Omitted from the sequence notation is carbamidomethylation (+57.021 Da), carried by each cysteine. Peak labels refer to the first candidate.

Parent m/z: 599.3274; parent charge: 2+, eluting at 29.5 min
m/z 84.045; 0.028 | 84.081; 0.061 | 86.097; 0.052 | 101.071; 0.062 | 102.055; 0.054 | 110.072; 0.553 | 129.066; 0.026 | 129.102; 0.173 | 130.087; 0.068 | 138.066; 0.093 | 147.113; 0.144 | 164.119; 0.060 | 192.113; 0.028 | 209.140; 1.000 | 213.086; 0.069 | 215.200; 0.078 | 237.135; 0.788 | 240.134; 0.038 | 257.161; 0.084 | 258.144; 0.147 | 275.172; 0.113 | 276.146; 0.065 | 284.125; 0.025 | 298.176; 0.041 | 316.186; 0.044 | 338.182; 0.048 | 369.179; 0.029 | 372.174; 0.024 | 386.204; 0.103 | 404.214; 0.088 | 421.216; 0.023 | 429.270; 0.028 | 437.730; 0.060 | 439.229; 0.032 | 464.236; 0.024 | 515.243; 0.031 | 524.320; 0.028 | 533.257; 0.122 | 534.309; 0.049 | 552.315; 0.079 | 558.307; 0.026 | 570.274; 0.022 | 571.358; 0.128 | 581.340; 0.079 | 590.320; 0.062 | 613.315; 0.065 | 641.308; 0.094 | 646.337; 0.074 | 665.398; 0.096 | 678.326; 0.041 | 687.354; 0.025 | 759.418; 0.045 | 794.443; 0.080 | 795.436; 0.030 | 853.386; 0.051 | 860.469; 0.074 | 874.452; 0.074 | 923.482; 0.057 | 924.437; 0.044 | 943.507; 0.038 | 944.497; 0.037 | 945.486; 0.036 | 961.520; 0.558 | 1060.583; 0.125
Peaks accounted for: 209.140 -> a2, 237.135 -> b2, 961.520 -> y8, 110.072 -> H immonium, 129.102 -> y1-H2O, 258.144 -> y2-NH3, 147.113 -> y1, 1060.583 -> y9, 533.257 -> y4, 275.172 -> y2, 386.204 -> y3-H2O, 665.398 -> b6, 404.214 -> y3, 257.161 -> y2-H2O, 794.443 -> b7, 552.315 -> b5, 860.469 -> y7, 646.337 -> y5, 130.087 -> y1-NH3, 101.071 -> Q immonium, 590.320 -> p-H2O^2, 84.081 -> K-NH3 immonium, 923.482 -> b8, 102.055 -> E immonium, 86.097 -> L/I immonium, 534.309 -> b5-H2O, 338.182 -> b3, 759.418 -> y6, 316.186 -> int. TTL, 298.176 -> int. TTL-H2O, 943.507 -> y8-H2O, 944.497 -> y8-NH3, 439.229 -> b4, 515.243 -> y4-H2O, 524.320 -> a5, 429.270 -> int. TTLI, 84.045 -> E-H2O immonium, 372.174 -> int. IEE, 421.216 -> b4-H2O
Sequence: HVTTLIEEQK - confident, 99%
Elemental formula: C52H88N14O18; Calculated mass: 1196.6401 Da; Mass error: +0.1 ppm; Intensity explained: 80%; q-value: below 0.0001; Protein: 60S ribosomal protein L7a (Esi_0043_0040, D8LN40); Position in protein: 134-143; Residues the ladder does not order: none

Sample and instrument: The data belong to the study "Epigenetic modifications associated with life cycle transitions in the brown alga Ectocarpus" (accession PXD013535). The sample analysed here came from Ectocarpus siliculosus. Experimental condition: strain: Ec32; material: histones from isolated nuclei; extract: acid-extracted histones, SDS-PAGE gel band, protease digest. Cleaved with trypsin. The peptide ions were fragmented by HCD; the mass spectrometer was Q Exactive HF-X.